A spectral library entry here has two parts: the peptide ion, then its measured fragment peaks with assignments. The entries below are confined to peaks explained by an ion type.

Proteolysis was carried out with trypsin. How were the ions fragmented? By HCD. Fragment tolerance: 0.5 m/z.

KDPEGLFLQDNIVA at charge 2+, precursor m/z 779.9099
1257.79/60 = b11,1144.66/21 = b10 M+1,1143.70/35 = b10,1028.66/24 = b9
901.62/40 = b8 M+1,900.64/100 = b8,788.46/56 = b7 M+1,787.46/95 = b7
640.42/68 = b6,470.18/30 = b4,341.20/30 = b3,284.14/22 = y3-H2O
244.10/43 = b2,227.09/43 = b2-NH3,226.15/23 = b2-H2O,189.15/39 = y2
Probability: 99%

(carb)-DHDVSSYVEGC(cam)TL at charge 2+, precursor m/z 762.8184
830.39/45 = b7-H2O M+1,829.34/90 = b7-H2O,666.33/44 = b6-H2O,597.35/51 = b5
579.23/28 = b5-H2O or y5,510.25/79 = b4,411.12/100 = b3,296.20/35 = b2
233.16/57 = y2,159.16/45 = b1,136.11/56 = Y immonium,132.16/31 = y1
Probability: 85%